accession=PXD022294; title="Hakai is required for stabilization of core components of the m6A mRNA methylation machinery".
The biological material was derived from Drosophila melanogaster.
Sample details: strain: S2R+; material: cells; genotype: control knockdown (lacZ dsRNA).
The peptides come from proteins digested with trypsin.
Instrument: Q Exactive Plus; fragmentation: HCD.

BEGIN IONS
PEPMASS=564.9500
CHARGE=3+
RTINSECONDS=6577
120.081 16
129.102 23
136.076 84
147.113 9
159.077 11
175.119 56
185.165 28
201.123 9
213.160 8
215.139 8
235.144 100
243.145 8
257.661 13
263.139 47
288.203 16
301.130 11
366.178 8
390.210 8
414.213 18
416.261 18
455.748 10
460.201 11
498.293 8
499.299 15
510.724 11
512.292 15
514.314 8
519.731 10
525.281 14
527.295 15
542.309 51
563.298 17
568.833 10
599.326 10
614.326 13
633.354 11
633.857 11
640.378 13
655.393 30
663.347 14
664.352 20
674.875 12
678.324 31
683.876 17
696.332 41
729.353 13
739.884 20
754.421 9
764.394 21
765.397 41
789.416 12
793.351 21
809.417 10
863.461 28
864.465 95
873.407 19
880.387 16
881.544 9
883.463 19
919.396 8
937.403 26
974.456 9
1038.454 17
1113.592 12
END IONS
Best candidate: KNWILTGSDDM[+15.9949]QIR, 99%
Share of listed intensity explained: 37% | Bonds covered: 11 of 13 | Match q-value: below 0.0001 | From protein: Coatomer subunit beta' (beta'COP, O62621) | Protein positions: 69-82 | Species: Drosophila melanogaster | Precursor neutral mass: 1691.828 Da
What each peak is: 175.119 is y1, 243.145 is b2, 288.203 is y2, 414.213 is int NWI, 416.261 is y3, 460.201 is y8-H2O 2+, 499.299 is y4-CH4SO, 510.724 is y9-H2O 2+, 514.314 is a4, 519.731 is y9 2+, 525.281 is b4-NH3, 527.295 is int NWIL, 542.309 is b4, 563.298 is y4, 614.326 is y5-CH4SO, 655.393 is b5, 678.324 is y5, 729.353 is y6-CH4SO, 793.351 is y6, 873.407 is y8-CH4SO, 880.387 is y7, 883.463 is b8-NH3, 919.396 is y8-H2O, 937.403 is y8, 974.456 is y9-CH4SO, 1038.454 is y9